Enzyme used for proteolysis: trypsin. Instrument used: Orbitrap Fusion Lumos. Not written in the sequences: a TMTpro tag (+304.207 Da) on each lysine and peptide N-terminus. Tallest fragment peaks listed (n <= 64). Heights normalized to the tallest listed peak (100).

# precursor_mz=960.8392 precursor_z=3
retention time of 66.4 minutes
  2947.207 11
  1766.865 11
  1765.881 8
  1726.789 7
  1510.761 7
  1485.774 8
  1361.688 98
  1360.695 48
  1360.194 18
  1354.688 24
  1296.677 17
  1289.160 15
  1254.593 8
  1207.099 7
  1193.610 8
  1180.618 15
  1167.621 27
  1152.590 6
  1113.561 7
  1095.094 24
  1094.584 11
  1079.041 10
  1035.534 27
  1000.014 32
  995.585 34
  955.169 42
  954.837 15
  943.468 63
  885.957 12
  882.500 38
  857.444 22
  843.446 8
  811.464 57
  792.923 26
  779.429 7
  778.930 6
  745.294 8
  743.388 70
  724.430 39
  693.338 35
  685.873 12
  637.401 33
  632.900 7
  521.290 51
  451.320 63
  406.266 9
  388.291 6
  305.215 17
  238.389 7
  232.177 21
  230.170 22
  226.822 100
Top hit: TDGDKGSTDVEGDLASSWK [high]
Modified residues: only the fixed ones
Elemental formula: C105[13C]21H201N25[15N]6O44
Matched intensity: 64%
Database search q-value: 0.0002
Neutral mass: 2879.496 Da
Residues whose order the peaks leave open: G3-D4, K5-T8
Identified fragments: whole tag (305.215); b(1) (406.266); y(1) (451.320); b(2) (521.290); y(2) (637.401); b(8)++ (685.873); b(4) (693.338); y(3) (724.430); b(9)++ (743.388); b(10)++ (792.923); y(4) (811.464); b(11)++ (857.444); y(5) (882.500); b(12)++ (885.957); b(13)++ (943.468); precursor-H2O+++ (954.837); precursor-NH3+++ (955.169); y(6) (995.585); b(14)++ (1000.014); b(15)++ (1035.534); b(16)++ (1079.041); y(15)++ (1094.584); y(15)++ iso1 (1095.094); b(17)-H2O++ (1113.561); y(8) (1167.621); y(17)++ (1180.618); b(18)-NH3++ (1207.099); y(9) (1296.677); b(9) (1485.774); y(11) (1510.761)